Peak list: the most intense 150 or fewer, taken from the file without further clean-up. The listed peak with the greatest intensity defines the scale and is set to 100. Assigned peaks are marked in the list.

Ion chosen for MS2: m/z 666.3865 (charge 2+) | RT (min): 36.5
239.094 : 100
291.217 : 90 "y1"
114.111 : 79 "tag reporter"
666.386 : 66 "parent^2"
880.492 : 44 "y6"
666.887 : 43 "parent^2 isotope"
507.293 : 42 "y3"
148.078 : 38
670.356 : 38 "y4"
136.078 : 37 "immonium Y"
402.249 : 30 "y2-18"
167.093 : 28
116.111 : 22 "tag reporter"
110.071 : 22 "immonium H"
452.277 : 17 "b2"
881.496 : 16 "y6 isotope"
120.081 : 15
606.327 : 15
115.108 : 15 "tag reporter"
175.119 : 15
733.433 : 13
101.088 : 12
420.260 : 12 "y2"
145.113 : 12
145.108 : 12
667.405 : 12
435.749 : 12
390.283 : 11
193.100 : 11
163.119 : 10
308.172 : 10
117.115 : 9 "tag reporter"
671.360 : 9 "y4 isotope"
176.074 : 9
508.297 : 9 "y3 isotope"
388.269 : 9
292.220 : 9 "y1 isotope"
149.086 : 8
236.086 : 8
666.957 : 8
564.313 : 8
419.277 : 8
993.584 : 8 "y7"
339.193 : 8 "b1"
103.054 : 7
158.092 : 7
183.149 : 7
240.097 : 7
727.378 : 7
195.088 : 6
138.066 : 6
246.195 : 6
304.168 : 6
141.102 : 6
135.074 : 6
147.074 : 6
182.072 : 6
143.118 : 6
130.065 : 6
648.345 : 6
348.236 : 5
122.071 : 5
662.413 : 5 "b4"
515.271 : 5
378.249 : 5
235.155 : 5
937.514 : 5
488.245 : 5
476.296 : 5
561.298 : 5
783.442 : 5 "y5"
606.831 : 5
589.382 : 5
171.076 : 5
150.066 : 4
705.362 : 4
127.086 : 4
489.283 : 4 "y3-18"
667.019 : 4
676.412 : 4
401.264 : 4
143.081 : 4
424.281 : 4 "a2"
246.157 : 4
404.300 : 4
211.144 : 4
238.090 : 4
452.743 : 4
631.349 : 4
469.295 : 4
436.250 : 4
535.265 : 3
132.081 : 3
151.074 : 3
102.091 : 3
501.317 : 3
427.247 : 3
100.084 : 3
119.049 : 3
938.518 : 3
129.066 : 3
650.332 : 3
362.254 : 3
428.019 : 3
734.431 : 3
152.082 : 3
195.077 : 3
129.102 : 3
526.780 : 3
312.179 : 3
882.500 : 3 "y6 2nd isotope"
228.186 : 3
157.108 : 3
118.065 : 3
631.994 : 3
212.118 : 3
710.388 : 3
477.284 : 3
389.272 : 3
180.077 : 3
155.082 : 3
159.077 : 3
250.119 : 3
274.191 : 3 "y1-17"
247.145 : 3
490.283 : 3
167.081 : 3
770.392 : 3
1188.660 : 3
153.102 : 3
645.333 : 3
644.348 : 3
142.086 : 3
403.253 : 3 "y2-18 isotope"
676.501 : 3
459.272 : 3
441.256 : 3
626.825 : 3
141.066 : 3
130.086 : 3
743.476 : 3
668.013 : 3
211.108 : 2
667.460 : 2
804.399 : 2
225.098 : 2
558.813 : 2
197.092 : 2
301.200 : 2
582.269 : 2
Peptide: [iTRAQ4plex]-H[Carbamidomethyl]LPIYSEK[iTRAQ4plex]
How sure: 90%
Alternatives: none close
Error: +7.2 ppm | Cleavages seen: 7 of 7

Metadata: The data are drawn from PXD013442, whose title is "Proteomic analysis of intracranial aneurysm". Origin (species): Homo sapiens. The sample: material: brain vessel tissue; groups in itraq mix: control and three intracranial aneurysm subgroups (pooled). Digestion was done with trypsin. MS/MS on LTQ Orbitrap, fragmentation by HCD.